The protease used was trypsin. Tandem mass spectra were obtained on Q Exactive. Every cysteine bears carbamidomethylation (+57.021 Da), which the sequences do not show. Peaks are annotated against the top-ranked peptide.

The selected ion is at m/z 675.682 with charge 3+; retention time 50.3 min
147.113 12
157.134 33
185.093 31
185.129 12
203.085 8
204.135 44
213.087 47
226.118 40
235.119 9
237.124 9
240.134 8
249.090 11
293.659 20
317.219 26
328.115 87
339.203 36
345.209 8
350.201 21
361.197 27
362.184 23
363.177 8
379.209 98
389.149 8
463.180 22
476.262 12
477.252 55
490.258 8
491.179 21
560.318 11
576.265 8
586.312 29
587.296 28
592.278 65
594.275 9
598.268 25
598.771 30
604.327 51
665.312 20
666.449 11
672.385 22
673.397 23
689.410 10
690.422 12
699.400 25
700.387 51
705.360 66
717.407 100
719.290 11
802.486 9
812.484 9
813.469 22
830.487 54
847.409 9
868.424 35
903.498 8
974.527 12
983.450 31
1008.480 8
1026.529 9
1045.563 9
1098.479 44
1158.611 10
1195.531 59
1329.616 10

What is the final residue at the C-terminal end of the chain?
It is lysine (K).

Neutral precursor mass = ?
The calculation (m/z − 1.00728) × 3 returns 2024.024 Da.

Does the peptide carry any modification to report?
Modifications to report: none.

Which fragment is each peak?
y_1 +K: 147.113
y_2 +G: 204.135
y_3 +L: 317.219
y_4 +C: 477.252
y_5 +D: 592.278
y_6 +L: 705.360
y_7 +Y: 868.424
y_8 +D: 983.450
y_9 +D: 1098.479
y_10 +P: 1195.531
y_10++: 598.268
b_3 +QLH: 379.209
b_4 +P: 476.262
b_5 +Q: 604.327
b_6 +L: 717.407
b_7 +L: 830.487
b_3-H2O: 361.197
b_3-NH3: 362.184
b_5-H2O: 586.312
b_5-NH3: 587.296
b_5-H2O++: 293.659
b_6-H2O: 699.400
b_6-H2O++: 350.201
b_7-H2O: 812.484
b_7-NH3: 813.469
a_6: 689.410
int. PD-CO: 185.093
int. PD: 213.087
int. PQ: 226.118
int. HP: 235.119
int. PDD: 328.115
int. PQL: 339.203
int. HPQ: 363.177
int. LDC: 389.149
int. PDDY: 491.179
int. PDDYLD: 719.290
y_10++ isotope: 598.771

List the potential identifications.
QLHPQLLPDDYLDCLGK, confident, 99%

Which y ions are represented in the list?
y1, y2, y3, y4, y5, y6, y7, y8, y9 and y10.

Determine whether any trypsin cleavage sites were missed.
Count: 0.

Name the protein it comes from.
Glypican-1 (Gpc1, Q9QZF2), residues 177 to 193.

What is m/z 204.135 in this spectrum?
At m/z 204.135 the ion is y_2, which denotes the last 2 residues (GK), charge 1+.